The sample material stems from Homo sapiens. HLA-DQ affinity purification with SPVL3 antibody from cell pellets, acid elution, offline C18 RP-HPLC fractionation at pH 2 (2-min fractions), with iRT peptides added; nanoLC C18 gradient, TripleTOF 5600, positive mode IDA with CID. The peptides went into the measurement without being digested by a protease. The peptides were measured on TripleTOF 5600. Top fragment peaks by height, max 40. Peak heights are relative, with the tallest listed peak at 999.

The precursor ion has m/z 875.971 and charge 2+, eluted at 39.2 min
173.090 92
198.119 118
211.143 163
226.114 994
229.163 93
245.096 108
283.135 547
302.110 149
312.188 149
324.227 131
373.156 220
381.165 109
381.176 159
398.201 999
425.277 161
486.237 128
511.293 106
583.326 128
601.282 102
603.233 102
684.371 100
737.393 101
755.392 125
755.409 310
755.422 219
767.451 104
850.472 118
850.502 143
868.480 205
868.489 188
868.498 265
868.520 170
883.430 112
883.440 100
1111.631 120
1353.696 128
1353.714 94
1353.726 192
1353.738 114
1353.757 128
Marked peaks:
y2 +GP: 173.09
y4 +PQ: 398.20
y5 +L: 511.29
y9: 883.43
b3 +TPL: 312.19
b4 +L: 425.28
b6 +MQ: 684.37
b7 +A: 755.41
b8 +L: 868.50
b13: 1353.73
y3-H2O: 283.14
y4-NH3: 381.18
b7-H2O: 737.39
b8-H2O: 850.47
internal-PM[Oxidation]G: 302.11
internal-PLL: 324.23
internal-PM[Oxidation]GA: 373.16
internal-PM[Oxidation]GAL: 486.24
internal-PLLMQ: 583.33
ID: TPLLMQALPM[Oxidation]GALPQGP - 99%
Mods: oxidation on M10; Calculated mass: 1749.9157 Da; Bond coverage: 8 of 16; Source protein: HLA class II histocompatibility antigen gamma chain (CD74, P04233); Species: Homo sapiens; Observed mass: 1749.927 Da; Residues whose order the peaks leave open: T1-L3, M5-Q6, P9-A12, P14-Q15, G16-P17